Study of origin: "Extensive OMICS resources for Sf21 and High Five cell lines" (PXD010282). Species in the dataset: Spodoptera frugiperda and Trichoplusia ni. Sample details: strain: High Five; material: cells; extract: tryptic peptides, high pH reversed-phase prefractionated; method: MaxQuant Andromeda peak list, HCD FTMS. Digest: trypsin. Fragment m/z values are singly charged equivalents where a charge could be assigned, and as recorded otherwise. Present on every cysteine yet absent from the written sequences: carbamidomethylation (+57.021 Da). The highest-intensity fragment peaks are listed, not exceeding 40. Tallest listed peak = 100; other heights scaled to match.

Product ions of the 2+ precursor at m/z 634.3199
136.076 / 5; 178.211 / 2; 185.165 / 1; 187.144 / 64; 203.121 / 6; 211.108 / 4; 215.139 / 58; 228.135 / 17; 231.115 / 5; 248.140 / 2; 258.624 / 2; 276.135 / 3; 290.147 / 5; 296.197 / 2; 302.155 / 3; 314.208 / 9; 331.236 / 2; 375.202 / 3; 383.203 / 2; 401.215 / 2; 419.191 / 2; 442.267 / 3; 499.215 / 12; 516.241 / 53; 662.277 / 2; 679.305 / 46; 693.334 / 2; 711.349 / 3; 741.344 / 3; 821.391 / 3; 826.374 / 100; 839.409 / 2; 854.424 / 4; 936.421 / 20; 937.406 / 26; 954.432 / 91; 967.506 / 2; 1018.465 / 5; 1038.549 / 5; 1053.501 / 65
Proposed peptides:
#1 TLVQFYPERD	almost certain, 99%
PTMs: none
Error: +0.6 ppm
Intensity explained: 91%
Bonds covered: 7 of 9
Observed mass: 1266.625 Da
Residues the ladder does not order: T1-L2, R9-D10
Annotated peaks: imm(Y) at 136.076, a2 at 187.144, b2 at 215.139, int VQ at 228.135, int QF-CO at 248.140, int QF at 276.135, y2 at 290.147, b3-H2O at 296.197, b3 at 314.208, int VQF at 375.202, int PER at 383.203, y3 at 419.191, b4 at 442.267, y4-NH3 at 499.215, y4 at 516.241, y5-NH3 at 662.277, y5 at 679.305, y6 at 826.374, y7-H2O at 936.421, y7-NH3 at 937.406, y7 at 954.432, y8 at 1053.501